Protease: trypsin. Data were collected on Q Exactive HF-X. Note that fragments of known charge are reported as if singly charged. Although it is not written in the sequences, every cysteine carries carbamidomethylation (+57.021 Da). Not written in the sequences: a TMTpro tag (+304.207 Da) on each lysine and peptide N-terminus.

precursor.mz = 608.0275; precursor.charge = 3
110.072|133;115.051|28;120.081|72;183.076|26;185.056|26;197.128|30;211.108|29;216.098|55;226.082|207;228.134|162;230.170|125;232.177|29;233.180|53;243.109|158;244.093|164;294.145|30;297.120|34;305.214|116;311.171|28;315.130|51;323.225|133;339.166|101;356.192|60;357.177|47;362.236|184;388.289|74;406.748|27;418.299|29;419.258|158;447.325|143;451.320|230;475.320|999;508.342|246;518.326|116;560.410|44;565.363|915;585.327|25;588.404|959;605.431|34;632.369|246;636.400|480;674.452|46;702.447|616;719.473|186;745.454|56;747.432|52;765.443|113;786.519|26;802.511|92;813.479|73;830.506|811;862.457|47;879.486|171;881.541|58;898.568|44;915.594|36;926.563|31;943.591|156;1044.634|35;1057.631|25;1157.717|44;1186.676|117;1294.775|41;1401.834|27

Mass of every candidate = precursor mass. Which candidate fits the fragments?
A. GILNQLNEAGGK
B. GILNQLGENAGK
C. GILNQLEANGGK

GILNQLNEAGGK, labeled A.

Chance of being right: 99%
Identified fragments:
  451.320 y1 +K
  508.342 y2 +G
  565.363 y3 +G
  636.400 y4 +A
  765.443 y5 +E
  879.486 y6 +N
  362.236 b1 +G
  475.320 b2 +I
  588.404 b3 +L
  702.447 b4 +N
  830.506 b5 +Q
  943.591 b6 +L
  1057.631 b7 +N
  1186.676 b8 +E
  747.432 y5-18
  862.457 y6-17
  813.479 b5-17
  926.563 b6-17
  447.325 a2
  560.410 a3
  674.452 a4
  802.511 a5
  915.594 a6
  115.051 int(GG)
  216.098 int(NE-28)
  226.082 int(NE-18)
  228.134 int(LN)
  243.109 int(NQ)
  244.093 int(NE)
  297.120 int(NEA-18)
  315.130 int(NEA)
  339.166 int(LNE-18)
  356.192 int(LNQ)
  357.177 int(LNE)
  305.214 intact tag